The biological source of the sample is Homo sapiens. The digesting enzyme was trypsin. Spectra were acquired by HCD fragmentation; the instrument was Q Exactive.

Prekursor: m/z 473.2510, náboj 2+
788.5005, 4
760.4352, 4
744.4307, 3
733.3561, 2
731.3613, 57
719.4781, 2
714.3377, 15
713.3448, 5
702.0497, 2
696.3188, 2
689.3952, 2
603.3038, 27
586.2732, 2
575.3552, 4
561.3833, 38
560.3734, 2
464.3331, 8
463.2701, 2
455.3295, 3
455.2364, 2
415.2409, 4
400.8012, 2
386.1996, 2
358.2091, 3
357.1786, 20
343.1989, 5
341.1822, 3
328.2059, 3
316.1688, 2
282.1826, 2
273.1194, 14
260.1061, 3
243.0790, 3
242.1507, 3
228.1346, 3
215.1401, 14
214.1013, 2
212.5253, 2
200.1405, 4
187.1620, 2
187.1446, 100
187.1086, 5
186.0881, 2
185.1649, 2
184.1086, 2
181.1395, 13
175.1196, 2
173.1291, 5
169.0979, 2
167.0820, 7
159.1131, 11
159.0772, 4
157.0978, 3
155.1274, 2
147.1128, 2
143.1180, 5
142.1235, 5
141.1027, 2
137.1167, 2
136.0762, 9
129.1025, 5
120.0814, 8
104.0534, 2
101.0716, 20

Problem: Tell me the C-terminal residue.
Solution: Residue: arginine (R).

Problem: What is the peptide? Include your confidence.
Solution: TIQMGSFR[Label:13C(6)] (confidence 98%)

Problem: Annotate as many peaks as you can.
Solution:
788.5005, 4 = n/a
760.4352, 4 = n/a
744.4307, 3 = n/a
733.3561, 2 = n/a
731.3613, 57 = y6+
719.4781, 2 = n/a
714.3377, 15 = y6-NH3+
713.3448, 5 = y6-H2O+
702.0497, 2 = n/a
696.3188, 2 = n/a
689.3952, 2 = n/a
603.3038, 27 = y5+
586.2732, 2 = y5-NH3+
575.3552, 4 = n/a
561.3833, 38 = n/a
560.3734, 2 = n/a
464.3331, 8 = n/a
463.2701, 2 = n/a
455.3295, 3 = n/a
455.2364, 2 = y4-NH3+
415.2409, 4 = y3+
400.8012, 2 = n/a
386.1996, 2 = n/a
358.2091, 3 = n/a
357.1786, 20 = y6-H2O++
343.1989, 5 = b3+
341.1822, 3 = n/a
328.2059, 3 = y2+
316.1688, 2 = n/a
282.1826, 2 = n/a
273.1194, 14 = n/a
260.1061, 3 = QM internal
243.0790, 3 = n/a
242.1507, 3 = IQ internal
228.1346, 3 = n/a
215.1401, 14 = b2+
214.1013, 2 = n/a
212.5253, 2 = n/a
200.1405, 4 = n/a
187.1620, 2 = n/a
187.1446, 100 = a2+
187.1086, 5 = n/a
186.0881, 2 = n/a
185.1649, 2 = n/a
184.1086, 2 = n/a
181.1395, 13 = y1+
175.1196, 2 = n/a
173.1291, 5 = n/a
169.0979, 2 = n/a
167.0820, 7 = n/a
159.1131, 11 = n/a
159.0772, 4 = n/a
157.0978, 3 = n/a
155.1274, 2 = n/a
147.1128, 2 = n/a
143.1180, 5 = n/a
142.1235, 5 = n/a
141.1027, 2 = n/a
137.1167, 2 = n/a
136.0762, 9 = n/a
129.1025, 5 = n/a
120.0814, 8 = Imm-F
104.0534, 2 = Imm-M
101.0716, 20 = Imm-Q

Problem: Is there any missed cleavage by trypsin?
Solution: None were missed.

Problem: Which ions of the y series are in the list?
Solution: y1, y2, y3, y5 and y6.

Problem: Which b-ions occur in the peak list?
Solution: b2 and b3.

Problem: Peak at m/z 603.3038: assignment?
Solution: The signal at m/z 603.3038 corresponds to y5+, namely the last 5 residues (MGSFR), charge 1+.